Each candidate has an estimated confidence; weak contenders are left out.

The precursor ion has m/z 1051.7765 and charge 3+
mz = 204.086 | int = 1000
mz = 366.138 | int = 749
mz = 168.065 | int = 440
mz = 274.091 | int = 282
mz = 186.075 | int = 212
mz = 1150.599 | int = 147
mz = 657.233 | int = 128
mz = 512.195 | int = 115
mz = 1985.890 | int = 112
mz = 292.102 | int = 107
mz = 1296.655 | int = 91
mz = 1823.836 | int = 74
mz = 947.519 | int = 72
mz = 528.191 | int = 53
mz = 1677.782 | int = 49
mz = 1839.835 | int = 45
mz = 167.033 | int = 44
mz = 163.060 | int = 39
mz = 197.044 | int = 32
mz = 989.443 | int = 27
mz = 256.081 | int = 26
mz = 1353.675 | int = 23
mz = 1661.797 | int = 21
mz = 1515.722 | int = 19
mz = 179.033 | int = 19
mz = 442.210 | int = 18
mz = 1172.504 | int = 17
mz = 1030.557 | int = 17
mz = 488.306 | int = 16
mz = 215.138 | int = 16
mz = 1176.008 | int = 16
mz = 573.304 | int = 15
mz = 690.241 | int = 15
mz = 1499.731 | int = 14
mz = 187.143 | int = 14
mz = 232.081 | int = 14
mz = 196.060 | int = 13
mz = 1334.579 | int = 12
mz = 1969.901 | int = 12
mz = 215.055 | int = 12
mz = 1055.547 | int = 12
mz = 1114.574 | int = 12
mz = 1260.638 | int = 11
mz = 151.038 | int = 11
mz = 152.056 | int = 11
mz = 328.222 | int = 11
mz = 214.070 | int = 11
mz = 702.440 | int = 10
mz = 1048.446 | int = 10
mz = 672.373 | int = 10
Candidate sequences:
1. NMTLLVEK with an N-glycan of about 2206 Da, composition not settled | 0.90
Observed mass: 3152.308 Da
Fragment assignments: 488.306 (y4); 702.440 (y6); 573.304 (b5); 672.373 (b6); 442.210 (b4-H2O); 168.065 (HexNAc-2H2O); 186.075 (HexNAc-H2O); 204.086 (HexNAc); 274.091 (NeuAc-H2O); 292.102 (NeuAc); 366.138 (HexHexNAc); 512.195 (HexHexNAcFuc); 528.191 (Hex2HexNAc); 657.233 (HexHexNAcNeuAc); 947.519 (Y0); 1150.599 (Y1); 1296.655 (Y1+Fuc); 1353.675 (Y2); 1499.731 (Y2+Fuc); 1515.722 (Y3); 1677.782 (Y4); 1839.835 (Y5); 187.143 (TL-CO internal); 215.138 (TL internal); 328.222 (TLL internal)

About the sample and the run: Digest: trypsin. How were the ions fragmented? By HCD.